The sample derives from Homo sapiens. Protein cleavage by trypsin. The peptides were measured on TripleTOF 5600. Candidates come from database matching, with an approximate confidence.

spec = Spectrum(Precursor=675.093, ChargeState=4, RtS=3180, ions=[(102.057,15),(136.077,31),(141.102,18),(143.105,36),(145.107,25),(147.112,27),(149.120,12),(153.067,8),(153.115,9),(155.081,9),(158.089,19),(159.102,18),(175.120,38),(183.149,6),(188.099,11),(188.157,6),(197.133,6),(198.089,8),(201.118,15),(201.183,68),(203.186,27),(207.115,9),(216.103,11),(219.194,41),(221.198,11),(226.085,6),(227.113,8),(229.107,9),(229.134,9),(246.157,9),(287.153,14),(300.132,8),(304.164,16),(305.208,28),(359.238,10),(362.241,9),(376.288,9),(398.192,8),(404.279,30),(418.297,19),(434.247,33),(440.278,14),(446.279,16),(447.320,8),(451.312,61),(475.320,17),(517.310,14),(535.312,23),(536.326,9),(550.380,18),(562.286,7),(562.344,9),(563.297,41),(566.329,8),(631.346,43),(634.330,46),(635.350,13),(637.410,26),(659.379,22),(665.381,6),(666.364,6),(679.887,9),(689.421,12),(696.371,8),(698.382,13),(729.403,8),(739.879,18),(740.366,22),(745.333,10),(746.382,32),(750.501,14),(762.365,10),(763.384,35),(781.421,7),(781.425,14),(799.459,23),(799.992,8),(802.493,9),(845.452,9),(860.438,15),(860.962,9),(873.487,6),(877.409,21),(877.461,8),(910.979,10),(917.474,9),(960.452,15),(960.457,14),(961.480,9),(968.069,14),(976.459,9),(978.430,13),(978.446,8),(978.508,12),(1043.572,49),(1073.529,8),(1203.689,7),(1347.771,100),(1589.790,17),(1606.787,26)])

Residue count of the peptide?
21 residues long.

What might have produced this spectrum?
[iTRAQ8plex]-EEAENTLQSFRQDVDNASLAR
ID confidence: very strong, 99%
Competing matches: none

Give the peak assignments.
175.120  y1 +R
246.157  y2 +A
359.238  y3 +L
446.279  y4 +S
517.310  y5 +A
631.346  y6 +N
746.382  y7 +D
845.452  y8 +V
960.457  y9 +D
739.879  y13²⁺
1606.787  y14 +Q
860.438  y15²⁺ +L
910.979  y16²⁺ +T
434.247  b1 +[iTRAQ8plex]-E
563.297  b2 +E
634.330  b3 +A
763.384  b4 +E
877.409  b5 +N
229.134  y2-NH3
1589.790  y14-NH3
1073.529  b7-H2O
535.312  a2

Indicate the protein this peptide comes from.
Vimentin (VIM, P08670), residues 197 to 217.

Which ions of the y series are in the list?
y1, y2, y3, y4, y5, y6, y7, y8, y9, y13, y14, y15 and y16.

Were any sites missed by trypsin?
Yes: after R11 (1 in all).